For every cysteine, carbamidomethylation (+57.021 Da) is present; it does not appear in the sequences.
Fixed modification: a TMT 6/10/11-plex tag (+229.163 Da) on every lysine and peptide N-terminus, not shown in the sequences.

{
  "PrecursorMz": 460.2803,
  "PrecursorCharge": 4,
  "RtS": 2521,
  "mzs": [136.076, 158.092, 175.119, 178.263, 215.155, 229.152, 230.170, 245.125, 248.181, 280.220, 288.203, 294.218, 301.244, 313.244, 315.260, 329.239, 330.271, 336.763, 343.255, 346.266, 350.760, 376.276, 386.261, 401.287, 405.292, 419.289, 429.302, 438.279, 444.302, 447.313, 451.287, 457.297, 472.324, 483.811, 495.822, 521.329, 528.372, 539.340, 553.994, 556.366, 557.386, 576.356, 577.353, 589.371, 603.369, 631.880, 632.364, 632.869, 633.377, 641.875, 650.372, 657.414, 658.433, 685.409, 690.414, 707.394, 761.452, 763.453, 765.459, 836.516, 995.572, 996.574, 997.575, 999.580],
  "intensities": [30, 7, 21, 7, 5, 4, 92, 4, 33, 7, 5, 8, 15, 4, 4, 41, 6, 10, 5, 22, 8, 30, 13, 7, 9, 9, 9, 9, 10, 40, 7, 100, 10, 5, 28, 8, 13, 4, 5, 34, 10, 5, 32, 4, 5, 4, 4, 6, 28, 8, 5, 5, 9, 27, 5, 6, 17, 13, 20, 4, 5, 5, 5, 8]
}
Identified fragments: y1 at 376.276, y2 at 447.313, y3 at 576.356, y4 at 633.377, y5^2+ at 495.822, y6^2+ at 577.353, y7^2+ at 641.875, b1 at 329.239, b2 at 457.297, b3 at 556.366, b4 at 685.409, b6^2+ at 603.369, b7^2+ at 631.880, y7-18^2+ at 632.869, b3-17 at 539.340, a1 at 301.244, a2 at 429.302, a3 at 528.372, a4 at 657.414, internal YK at 521.329, internal EYK-18 at 632.364, internal EYK at 650.372, internal EYKG at 707.394, imm. Y at 136.076, cleaved tag at 230.170
Peptide: VQVEYKGEAK
Est. probability: 0.99
Modified residues: only the fixed ones
Calculated mass: 1837.0918 Da
Mass error: +0.2 ppm
Matched intensity: 63%
Bonds covered: 9 of 9
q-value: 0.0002
Observed mass: 1837.092 Da
Residues whose order the peaks leave open: none

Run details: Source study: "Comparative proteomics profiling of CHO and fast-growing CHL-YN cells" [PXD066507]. The origin of the sample is Cricetulus griseus. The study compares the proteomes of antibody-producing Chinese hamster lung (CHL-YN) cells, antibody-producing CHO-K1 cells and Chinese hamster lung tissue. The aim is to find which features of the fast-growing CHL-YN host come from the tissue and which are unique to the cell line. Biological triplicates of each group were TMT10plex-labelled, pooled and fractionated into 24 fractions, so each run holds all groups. Sample details: tmt channels: CHO-K1-IgG cells, CHL-YN-IgG cells, lung tissue (triplicates); fraction: 12. The enzyme used for digestion was trypsin. Mass spectrometer Orbitrap Fusion Lumos, fragmentation HCD.